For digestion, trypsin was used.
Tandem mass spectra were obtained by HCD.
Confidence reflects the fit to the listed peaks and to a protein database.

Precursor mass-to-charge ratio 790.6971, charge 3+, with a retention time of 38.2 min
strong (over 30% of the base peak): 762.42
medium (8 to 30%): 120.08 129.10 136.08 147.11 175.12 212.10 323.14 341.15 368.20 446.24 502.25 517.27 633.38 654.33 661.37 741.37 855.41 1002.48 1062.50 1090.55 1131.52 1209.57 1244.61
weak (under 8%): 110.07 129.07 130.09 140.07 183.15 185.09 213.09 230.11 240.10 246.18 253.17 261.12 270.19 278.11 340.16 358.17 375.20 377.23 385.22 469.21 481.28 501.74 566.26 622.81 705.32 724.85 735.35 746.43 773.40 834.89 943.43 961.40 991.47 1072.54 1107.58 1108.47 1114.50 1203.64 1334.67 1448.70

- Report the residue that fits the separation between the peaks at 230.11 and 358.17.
  Gap of 128.06 observed, consistent with residue mass 128.06 for glutamine (Q).

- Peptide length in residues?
  Number of residues: 21.

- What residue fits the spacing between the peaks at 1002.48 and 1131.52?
  With a residue mass of 129.04, glutamate (E) matches the gap of 129.04.

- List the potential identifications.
  QTQQSEGYGFIEFNSHAAAER (confident)

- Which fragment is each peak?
  1131.52 y(10)+; 120.08 F immonium; 1002.48 y(9)+; 136.08 Y immonium; 855.41 y(8)+; 175.12 y(1)+; 517.27 y(5)+; 1244.61 y(11)+; 741.37 y(7)+; 446.24 y(4)+; 654.33 y(6)+; 212.10 b(2)-H2O+; 341.15 b(3)-NH3+; 724.85 y(13)++; 1448.70 y(13)+; 110.07 H immonium; 230.11 b(2)+; 375.20 y(3)+; 358.17 b(3)+; 501.74 y(9)++; 961.40 b(9)-H2O+; 566.26 y(10)++; 1108.47 b(10)-H2O+; 340.16 b(3)-H2O+; 622.81 y(11)++; 834.89 y(15)++; 213.09 b(2)-NH3+; 469.21 b(4)-NH3+; 1114.50 y(10)-NH3+; 278.11 int. GYG